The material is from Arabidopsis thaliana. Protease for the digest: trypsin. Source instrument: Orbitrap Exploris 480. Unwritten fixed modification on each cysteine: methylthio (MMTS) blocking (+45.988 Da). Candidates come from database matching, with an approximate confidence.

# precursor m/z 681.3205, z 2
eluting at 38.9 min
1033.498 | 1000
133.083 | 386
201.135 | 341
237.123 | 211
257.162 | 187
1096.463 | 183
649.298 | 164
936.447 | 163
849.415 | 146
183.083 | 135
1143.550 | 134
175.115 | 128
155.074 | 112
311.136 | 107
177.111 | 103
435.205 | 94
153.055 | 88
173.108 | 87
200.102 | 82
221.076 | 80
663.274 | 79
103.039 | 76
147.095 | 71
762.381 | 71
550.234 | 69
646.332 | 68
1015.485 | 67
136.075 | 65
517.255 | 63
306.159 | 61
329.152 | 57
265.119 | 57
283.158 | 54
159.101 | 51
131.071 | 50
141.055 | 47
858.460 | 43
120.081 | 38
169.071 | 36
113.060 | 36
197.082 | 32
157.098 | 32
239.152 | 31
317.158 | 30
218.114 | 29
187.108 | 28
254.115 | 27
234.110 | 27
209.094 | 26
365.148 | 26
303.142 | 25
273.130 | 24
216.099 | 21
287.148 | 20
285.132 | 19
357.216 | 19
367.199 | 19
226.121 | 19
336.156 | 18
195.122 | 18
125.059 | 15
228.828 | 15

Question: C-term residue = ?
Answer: Arginine (R)

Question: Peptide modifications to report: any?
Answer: None to report.

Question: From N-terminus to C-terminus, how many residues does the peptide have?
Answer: Residue count: 12.

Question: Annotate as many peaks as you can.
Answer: y2 306.16 | y3 435.21 | y4 550.23 | y5 649.30 | y6 762.38 | y7 849.42 | y8 936.45 | y9 1033.50 | y9²⁺ 517.26 | b3 329.15 | y9-H2O 1015.49 | y10-H2O 1143.55 | b3-H2O 311.14

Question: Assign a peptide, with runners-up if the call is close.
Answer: EAQPSSIVDEMR, probability 99%

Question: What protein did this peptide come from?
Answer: Eukaryotic translation initiation factor 6-2 (EIF6-2, Q9M060), residues 226 to 237.

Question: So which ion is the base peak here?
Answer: What appears at m/z 1033.498 is y9, namely the last 9 residues (PSSIVDEMR), charge 1+.

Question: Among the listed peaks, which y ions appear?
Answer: y2, y3, y4, y5, y6, y7, y8 and y9.

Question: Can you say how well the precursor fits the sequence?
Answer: Against the calculated m/z of 681.3219, the error is -2.1 ppm.